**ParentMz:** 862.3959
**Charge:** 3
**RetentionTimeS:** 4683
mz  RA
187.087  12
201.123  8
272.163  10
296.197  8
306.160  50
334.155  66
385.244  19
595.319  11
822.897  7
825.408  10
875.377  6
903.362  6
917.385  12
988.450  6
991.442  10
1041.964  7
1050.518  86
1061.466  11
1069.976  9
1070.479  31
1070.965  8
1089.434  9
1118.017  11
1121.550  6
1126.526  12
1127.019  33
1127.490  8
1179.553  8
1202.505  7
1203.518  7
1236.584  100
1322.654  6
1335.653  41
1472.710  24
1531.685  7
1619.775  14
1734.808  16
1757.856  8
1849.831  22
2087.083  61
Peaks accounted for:
595.319 → y5
825.408 → y7 +TE
1050.518 → y9 +PQ
1179.553 → y10 +E
1236.584 → y11 +G
1335.653 → y12 +V
1472.710 → y13 +H
1619.775 → y14 +F
1734.808 → y15 +D
1849.831 → y16 +N(deam)
1069.976 → y19++ +GTM
1126.526 → y20++ +L
334.155 → b2 +FW
1061.466 → y19-NH3++
306.160 → a2
201.123 → int SL
Potential peptides:
  FWLGTMN(deam)DFHVGEPQTEGSLYR	near certain, 98%
Mods: deamidation on N7
Molecular formula: C117H165N29O36S
Mass error: -1.3 ppm
Share of listed intensity explained: 62%
Species: Sordaria macrospora
Precursor neutral mass: 2584.166 Da

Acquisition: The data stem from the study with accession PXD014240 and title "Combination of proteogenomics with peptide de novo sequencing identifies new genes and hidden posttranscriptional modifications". Species sampled: Sordaria macrospora. The protease here was trypsin.